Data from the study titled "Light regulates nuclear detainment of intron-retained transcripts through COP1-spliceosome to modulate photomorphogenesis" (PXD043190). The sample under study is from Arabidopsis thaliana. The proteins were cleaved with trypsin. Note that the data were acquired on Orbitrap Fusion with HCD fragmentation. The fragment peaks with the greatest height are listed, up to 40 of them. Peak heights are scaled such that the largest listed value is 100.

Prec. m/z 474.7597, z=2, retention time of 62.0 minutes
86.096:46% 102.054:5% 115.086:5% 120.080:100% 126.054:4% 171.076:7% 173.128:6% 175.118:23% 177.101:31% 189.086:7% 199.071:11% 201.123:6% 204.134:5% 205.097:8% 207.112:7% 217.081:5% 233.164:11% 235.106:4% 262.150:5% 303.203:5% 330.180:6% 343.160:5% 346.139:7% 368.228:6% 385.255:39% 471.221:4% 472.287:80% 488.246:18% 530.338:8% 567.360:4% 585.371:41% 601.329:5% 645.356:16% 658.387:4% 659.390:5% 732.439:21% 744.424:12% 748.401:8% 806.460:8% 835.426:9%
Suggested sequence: ESFLSPIR, probability 0.99
Modifications: none | Elemental formula: C43H69N11O13 | Precursor mass error: -2.9 ppm | Share of listed intensity explained: 69% | Bonds covered: 5 of 7 | Measured neutral mass: 947.505 Da | Residues the ladder does not order: E1-S2, P6-I7
Peak annotations:
m/z 175.118: y1 +R
m/z 385.255: y3 +PI
m/z 472.287: y4 +S
m/z 585.371: y5 +L
m/z 732.439: y6 +F
m/z 217.081: b2 +ES
m/z 368.228: y3-NH3
m/z 567.360: y5-H2O
m/z 199.071: b2-H2O
m/z 346.139: b3-H2O
m/z 102.054: a1
m/z 189.086: a2
m/z 173.128: int LS-CO
m/z 201.123: int LS
m/z 207.112: int SF-CO
m/z 235.106: int SF
m/z 86.096: Imm-L/I
m/z 120.080: Imm-F